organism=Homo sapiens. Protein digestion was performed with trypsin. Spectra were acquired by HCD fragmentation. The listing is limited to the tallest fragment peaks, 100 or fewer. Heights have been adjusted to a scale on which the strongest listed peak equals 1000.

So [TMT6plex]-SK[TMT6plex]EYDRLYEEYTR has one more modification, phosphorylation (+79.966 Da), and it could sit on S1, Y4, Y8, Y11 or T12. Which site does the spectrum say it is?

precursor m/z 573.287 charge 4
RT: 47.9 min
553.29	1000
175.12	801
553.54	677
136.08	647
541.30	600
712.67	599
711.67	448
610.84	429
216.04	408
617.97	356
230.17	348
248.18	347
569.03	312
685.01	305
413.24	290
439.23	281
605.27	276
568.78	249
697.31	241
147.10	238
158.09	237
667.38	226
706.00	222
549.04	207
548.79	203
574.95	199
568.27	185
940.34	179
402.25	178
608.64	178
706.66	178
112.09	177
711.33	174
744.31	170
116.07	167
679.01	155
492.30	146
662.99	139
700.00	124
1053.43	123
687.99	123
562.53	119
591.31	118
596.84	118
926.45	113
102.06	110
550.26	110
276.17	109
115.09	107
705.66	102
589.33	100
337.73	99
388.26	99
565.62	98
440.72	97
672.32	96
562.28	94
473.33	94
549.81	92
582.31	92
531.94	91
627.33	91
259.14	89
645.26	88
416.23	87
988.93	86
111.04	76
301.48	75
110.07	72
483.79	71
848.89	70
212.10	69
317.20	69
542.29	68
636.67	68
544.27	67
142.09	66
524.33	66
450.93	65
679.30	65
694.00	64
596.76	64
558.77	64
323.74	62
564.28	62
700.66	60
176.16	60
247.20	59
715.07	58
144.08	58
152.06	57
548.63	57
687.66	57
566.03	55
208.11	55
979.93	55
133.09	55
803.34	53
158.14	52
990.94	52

The site that agrees with y3 at 439.23, b10^3 at 617.97 and y5 at 697.31 is Y8 and not Y11. ion(s): b6^3 at 413.24, b5^2 at 541.30 and y8^2 at 605.27 | fits: Y8 | does not fit: Y4. It is Y8, and not T12, that fits y3 at 439.23, b10^3 at 617.97 and y5 at 697.31. The modification is located at Y8, i.e. [TMT6plex]-SK[TMT6plex]EYDRLY[Phospho]EEYTR.

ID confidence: 0.99
Fragment annotation: 102.06 imm. E | 112.09 imm. R-NH3 | 136.08 imm. Y | 158.09 y1-NH3 | 175.12 y1 | 216.04 imm. Y(ph) | 230.17 whole tag | 259.14 y2-NH3 | 276.17 y2 | 317.20 b1 | 337.73 b2^2 | 402.25 b3^2 | 413.24 b6^3 | 439.23 y3 | 450.93 b7^3 | 483.79 b4^2 | 531.94 b8^3 | 541.30 b5^2 | 548.79 prec-H3PO4^4 | 549.04 prec-H3PO4^4 M+1 | 550.26 y4-H2O | 568.27 y4 | 568.78 prec-H2O^4 | 569.03 prec-NH3^4 | 574.95 b9^3 | 596.76 y8-NH3^2 | 605.27 y8^2 | 610.84 b6-NH3^2 | 617.97 b10^3 | 667.38 b7-NH3^2 | 672.32 b11^3 | 679.30 y5-H2O | 697.31 y5 | 744.31 y10^2 | 926.45 b10^2 | 940.34 y6 | 1053.43 y7